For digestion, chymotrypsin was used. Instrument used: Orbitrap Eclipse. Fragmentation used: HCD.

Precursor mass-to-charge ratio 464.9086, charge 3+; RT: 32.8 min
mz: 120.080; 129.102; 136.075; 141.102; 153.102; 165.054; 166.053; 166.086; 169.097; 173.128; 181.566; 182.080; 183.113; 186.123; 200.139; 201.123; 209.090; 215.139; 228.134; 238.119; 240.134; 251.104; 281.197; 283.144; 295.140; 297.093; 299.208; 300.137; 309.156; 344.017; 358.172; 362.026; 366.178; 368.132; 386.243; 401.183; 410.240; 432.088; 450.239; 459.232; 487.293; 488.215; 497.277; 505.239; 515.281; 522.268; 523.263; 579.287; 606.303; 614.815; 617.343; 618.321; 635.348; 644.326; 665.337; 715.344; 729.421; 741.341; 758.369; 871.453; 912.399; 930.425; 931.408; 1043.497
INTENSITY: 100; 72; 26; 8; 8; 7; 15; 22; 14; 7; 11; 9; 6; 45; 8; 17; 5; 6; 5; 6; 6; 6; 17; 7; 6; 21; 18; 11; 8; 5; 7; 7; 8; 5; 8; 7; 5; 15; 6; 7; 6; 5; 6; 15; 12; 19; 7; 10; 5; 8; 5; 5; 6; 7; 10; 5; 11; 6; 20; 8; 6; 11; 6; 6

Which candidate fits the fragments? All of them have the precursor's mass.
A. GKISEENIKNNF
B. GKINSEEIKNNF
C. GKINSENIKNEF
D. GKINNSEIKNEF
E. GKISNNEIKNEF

Best fit: A

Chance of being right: 99%
Ions assigned:
* 120.080 = immonium F
* 186.123 = b2
* 166.086 = y1
* 758.369 = b7
* 522.268 = y4
* 299.208 = b3
* 201.123 = IS internal
* 281.197 = b3-H2O
* 505.239 = y4-NH3
* 169.097 = b2-NH3
* 515.281 = b5
* 141.102 = b3-H2O++
* 200.139 = NI-CO internal
* 386.243 = b4
* 871.453 = b8
* 644.326 = b6
* 173.128 = IS-CO internal
* 459.232 = parent-NH3+++
* 635.348 = y5
* 497.277 = b5-H2O
* 183.113 = IS-H2O internal
* 741.341 = b7-NH3
* 228.134 = NI internal
* 618.321 = y5-NH3